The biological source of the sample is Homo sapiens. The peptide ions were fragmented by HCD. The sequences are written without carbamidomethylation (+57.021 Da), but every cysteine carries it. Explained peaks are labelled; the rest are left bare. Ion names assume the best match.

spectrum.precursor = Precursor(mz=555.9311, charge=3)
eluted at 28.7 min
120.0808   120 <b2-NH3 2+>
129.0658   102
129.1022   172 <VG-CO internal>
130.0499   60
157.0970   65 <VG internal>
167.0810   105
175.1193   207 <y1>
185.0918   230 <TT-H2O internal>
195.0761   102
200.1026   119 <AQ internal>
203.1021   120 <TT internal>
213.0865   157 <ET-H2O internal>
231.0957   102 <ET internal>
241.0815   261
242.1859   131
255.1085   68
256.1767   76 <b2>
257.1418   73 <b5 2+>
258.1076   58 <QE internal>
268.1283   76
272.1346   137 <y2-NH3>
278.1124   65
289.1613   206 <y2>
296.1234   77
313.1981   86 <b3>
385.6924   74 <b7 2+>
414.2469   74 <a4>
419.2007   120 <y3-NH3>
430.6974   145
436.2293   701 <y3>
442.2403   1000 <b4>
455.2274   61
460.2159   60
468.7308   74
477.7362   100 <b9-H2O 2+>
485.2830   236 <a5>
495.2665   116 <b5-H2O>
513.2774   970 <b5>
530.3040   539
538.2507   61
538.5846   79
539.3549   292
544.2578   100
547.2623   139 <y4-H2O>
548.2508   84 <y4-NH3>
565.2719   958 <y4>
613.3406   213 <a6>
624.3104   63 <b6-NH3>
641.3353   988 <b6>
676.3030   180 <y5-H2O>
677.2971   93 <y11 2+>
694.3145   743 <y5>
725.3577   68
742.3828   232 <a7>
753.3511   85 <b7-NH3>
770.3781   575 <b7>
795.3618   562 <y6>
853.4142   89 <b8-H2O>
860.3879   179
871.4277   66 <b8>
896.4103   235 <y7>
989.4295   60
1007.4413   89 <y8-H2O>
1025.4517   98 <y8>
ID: RVGEAQETTEEFNR (very high)
Formula: C68H108N22O27
Mass error: -2.4 ppm
Backbone bonds with an ion: 12 of 13
Source protein: Cyclin-D1-binding protein 1 (CCNDBP1, O95273)
Location: 36-49
Protein's organism: Homo sapiens
Order not fixed by the main ion series: R1-V2